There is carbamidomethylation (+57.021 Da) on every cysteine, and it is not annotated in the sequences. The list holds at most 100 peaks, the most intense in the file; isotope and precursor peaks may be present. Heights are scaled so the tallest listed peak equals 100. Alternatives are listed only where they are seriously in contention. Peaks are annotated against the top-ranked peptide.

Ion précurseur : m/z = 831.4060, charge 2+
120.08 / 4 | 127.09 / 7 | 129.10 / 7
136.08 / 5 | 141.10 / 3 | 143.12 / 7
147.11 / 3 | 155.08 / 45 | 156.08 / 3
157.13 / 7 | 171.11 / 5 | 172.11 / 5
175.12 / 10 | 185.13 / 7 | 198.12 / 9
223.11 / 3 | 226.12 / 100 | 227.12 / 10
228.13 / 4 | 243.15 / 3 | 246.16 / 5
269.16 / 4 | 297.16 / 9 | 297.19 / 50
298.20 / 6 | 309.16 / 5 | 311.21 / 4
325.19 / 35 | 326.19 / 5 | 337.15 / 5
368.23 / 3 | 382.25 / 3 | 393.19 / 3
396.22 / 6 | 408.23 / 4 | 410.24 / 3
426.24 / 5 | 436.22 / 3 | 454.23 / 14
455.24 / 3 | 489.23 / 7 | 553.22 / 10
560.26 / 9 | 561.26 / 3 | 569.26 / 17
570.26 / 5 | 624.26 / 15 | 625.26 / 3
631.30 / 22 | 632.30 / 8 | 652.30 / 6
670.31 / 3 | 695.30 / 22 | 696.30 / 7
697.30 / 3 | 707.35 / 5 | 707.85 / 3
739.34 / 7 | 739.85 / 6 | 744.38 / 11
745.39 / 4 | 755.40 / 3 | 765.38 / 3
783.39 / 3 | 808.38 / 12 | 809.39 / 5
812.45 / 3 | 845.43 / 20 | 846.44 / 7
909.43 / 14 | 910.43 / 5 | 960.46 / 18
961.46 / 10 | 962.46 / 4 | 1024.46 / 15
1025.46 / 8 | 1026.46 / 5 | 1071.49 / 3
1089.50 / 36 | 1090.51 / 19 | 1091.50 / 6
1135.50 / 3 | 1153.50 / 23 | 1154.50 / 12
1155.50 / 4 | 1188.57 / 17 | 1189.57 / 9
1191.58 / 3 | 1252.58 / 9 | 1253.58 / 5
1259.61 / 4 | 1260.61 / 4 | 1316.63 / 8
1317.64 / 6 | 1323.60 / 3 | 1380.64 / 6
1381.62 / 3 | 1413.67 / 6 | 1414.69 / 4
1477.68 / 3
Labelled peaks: {"175.12": "y1 +R", "246.16": "y2 +A", "393.19": "y3 +M[Oxidation]", "553.22": "y4 +C", "624.26": "y5 +A", "695.30": "y6 +A", "808.38": "y7 +L", "909.43": "y8 +T", "1024.46": "y9 +D", "1153.50": "y10 +E", "1252.58": "y11 +V", "1323.60": "y12 +A", "1380.64": "y13 +G", "1477.68": "y14 +P", "739.34": "y14^2", "185.13": "b2 +IA", "410.24": "b5 +PGA", "489.23": "y4-64", "560.26": "y5-64", "631.30": "y6-64", "744.38": "y7-64", "845.43": "y8-64", "960.46": "y9-64", "1089.50": "y10-64", "1135.50": "y10-18", "1188.57": "y11-64", "1259.61": "y12-64", "1316.63": "y13-64", "707.35": "y14-64^2", "157.13": "a2", "382.25": "a5", "226.12": "internal APG", "228.13": "internal GAV", "297.16": "internal APGA", "325.19": "internal PGAV", "454.23": "internal PGAVE", "569.26": "internal PGAVED", "227.12": "internal APG iso1", "326.19": "internal PGAV iso1", "455.24": "internal PGAVE iso1", "561.26": "y5-64 iso1", "570.26": "internal PGAVED iso1", "625.26": "y5 iso1", "632.30": "y6-64 iso1", "696.30": "y6 iso1", "697.30": "y6 iso2", "707.85": "y14-64^2 iso1", "739.85": "y14^2 iso1", "745.39": "y7-64 iso1", "809.39": "y7 iso1", "846.44": "y8-64 iso1", "910.43": "y8 iso1", "961.46": "y9-64 iso1", "962.46": "y9-64 iso2", "1025.46": "y9 iso1", "1026.46": "y9 iso2", "1090.51": "y10-64 iso1", "1091.50": "y10-64 iso2", "1154.50": "y10 iso1", "1155.50": "y10 iso2", "1189.57": "y11-64 iso1", "1253.58": "y11 iso1", "1317.64": "y13-64 iso1"}
Best candidate: IAPGAVEDTLAACM[Oxidation]AR
Chance of being right: 0.99
Also possible: n/a
Formula: C68H116N20O24S2; Calculated mass: 1660.7913 Da; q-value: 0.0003; Measured neutral mass: 1660.797 Da; Order not fixed by the main ion series: I1-A2

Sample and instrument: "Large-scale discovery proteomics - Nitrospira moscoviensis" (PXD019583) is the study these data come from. The sample originates from Nitrospira moscoviensis. Sample details: strain: M-1; genome: NZ_CP011801.1; material: cells; medium: NOB mineral salts medium with nitrite; setting: membrane bioreactor, steady state; extract: membrane protein fraction (DDM solubilised). Digested with trypsin. Data were collected on Q Exactive.